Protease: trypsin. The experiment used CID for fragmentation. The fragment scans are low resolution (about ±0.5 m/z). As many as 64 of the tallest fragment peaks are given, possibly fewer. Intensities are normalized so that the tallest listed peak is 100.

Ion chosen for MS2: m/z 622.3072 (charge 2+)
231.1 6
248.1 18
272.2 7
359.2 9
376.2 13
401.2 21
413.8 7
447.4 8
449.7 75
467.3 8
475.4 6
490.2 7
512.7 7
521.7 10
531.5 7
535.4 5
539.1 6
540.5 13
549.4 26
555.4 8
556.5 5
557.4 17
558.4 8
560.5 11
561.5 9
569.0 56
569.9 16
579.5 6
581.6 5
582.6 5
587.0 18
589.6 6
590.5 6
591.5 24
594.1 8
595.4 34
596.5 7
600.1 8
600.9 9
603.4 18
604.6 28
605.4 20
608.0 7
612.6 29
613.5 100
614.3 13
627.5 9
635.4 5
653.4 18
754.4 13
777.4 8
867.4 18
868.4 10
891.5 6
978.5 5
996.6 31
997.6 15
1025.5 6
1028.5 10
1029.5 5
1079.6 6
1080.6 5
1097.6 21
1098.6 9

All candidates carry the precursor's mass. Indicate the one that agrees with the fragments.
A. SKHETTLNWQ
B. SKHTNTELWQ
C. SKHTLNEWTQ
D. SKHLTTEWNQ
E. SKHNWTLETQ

E - SKHNWTLETQ. b and y ions matched to peaks: 6 for A, 4 for B, 6 for C, 5 for D and 13 for E.

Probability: 0.99
Peak annotations:
* 231.1 = y2-NH3
* 248.1 = y2
* 359.2 = y3-H2O
* 467.3 = b4
* 549.4 = b9 2+
* 613.5 = prec-H2O 2+
* 635.4 = b5-H2O
* 653.4 = b5
* 754.4 = b6
* 777.4 = y6
* 867.4 = b7
* 868.4 = b7 13C
* 891.5 = y7
* 978.5 = b8-H2O
* 996.6 = b8
* 997.6 = b8 13C
* 1028.5 = y8
* 1029.5 = y8 13C
* 1079.6 = b9-H2O
* 1097.6 = b9
* 1098.6 = b9 13C